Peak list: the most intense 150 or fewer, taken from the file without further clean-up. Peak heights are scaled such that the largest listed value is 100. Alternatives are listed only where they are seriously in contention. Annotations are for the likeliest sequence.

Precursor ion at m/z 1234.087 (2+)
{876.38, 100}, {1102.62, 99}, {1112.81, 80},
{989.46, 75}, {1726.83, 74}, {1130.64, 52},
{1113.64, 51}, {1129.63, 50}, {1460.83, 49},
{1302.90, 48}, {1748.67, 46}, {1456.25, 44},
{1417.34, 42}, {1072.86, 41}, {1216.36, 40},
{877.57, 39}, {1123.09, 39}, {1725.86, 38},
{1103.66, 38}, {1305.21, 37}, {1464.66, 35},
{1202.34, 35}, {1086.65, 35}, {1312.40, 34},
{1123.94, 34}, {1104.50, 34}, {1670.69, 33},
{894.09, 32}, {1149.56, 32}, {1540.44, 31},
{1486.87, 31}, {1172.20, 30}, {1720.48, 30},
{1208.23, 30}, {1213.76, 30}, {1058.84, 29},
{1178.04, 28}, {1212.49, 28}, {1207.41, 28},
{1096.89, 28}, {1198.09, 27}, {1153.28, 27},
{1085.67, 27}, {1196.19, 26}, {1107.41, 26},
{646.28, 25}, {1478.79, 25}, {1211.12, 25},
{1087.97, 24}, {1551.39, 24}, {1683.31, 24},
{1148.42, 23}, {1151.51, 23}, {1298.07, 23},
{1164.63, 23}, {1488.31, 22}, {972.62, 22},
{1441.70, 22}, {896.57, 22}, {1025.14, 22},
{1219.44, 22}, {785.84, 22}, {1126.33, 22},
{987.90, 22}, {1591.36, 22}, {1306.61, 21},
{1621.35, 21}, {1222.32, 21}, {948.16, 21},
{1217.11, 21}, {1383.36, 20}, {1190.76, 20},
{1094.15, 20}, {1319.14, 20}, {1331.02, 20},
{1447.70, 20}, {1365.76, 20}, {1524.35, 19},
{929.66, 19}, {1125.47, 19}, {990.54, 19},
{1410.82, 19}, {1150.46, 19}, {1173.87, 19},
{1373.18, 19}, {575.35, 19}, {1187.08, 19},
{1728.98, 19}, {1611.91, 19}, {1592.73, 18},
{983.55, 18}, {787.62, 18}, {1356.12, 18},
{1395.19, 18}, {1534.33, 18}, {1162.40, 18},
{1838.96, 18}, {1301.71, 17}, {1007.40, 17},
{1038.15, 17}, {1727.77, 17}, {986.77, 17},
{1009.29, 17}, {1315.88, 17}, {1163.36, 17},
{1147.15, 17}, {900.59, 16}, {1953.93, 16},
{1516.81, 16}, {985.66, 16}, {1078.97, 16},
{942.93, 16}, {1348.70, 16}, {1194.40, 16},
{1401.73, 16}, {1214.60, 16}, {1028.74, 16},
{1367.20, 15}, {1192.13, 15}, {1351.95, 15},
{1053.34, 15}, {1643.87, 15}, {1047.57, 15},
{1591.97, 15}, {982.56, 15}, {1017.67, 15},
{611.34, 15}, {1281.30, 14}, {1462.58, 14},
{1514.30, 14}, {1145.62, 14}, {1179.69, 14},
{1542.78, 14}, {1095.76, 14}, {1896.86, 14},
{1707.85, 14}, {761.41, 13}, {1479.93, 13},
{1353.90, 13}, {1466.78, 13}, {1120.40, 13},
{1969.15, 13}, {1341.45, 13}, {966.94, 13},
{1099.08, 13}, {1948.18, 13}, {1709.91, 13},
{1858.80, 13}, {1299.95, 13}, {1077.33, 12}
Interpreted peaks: 575.35: y_5, 611.34: b_7-H2O, 646.28: y_6, 761.41: y_7, 876.38: y_8, 877.57: y_8 iso1, 989.46: y_9, 990.54: y_9 iso1, 1102.62: y_10, 1103.66: y_10 iso1, 1301.71: y_12, 1447.70: y_13-NH3, 1464.66: y_13, 1725.86: y_15, 1838.96: y_16
Top hit: ELGNTGGINM[Oxidation]YAQLIDDAEGLEK (99%)
Chemical formula: C104H167N27O40S | Calculated mass: 2466.1584 Da | Matched intensity: 15% | From protein: Importin subunit alpha (KP509_02G072800, A0A8T2VEX8) | Taxon: Ceratopteris richardii | Measured neutral mass: 2466.159 Da

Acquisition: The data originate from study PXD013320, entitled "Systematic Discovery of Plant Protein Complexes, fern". The material is from Ceratopteris richardii. Sample conditions: run type: fraction series; material: frond extract; extract: native extract, size exclusion chromatography. Enzymatic digestion was performed using trypsin. Mass spectrometer used: Orbitrap Fusion. Expect fragment mass errors of up to 0.5 m/z.